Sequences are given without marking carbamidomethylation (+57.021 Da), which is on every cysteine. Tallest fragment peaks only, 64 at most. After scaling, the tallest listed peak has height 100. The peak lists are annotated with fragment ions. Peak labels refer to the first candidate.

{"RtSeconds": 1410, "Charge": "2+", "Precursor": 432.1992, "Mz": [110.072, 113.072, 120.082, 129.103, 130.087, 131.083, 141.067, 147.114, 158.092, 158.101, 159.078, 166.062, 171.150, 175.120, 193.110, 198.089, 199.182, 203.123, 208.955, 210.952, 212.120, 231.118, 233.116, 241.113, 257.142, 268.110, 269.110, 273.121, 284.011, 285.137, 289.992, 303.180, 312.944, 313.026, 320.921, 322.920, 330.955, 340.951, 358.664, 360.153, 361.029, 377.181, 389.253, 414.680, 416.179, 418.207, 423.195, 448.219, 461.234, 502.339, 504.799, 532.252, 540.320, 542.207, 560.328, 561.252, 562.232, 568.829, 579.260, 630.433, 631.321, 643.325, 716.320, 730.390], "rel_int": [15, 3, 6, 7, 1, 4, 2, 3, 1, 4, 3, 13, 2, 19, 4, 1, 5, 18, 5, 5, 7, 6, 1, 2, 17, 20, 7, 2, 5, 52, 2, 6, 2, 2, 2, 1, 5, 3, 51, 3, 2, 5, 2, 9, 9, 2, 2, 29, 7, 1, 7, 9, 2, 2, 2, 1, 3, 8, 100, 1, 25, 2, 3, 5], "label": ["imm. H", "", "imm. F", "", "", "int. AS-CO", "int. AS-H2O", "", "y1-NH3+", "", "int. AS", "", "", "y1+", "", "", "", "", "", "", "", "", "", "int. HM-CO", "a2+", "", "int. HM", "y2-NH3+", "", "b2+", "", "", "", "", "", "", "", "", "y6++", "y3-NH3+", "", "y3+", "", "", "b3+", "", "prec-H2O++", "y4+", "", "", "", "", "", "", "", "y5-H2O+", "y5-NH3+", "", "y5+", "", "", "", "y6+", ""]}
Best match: FHMASDR, very high, 99%
Mods: none | Chemical formula: C36H54N12O11S | Calculated monoisotopic mass: 862.3756 Da | Precursor mass error: +9.6 ppm | Explained intensity: 60% | Source protein: FERM, ARHGEF and pleckstrin domain-containing protein 2 (FARP2, O94887) | Residues: 233-239 | Organism: Homo sapiens | Order not fixed by the main ion series: S5-D6

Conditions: The sample was taken from Homo sapiens. Protease for the digest: trypsin. Precursor fragmentation: HCD.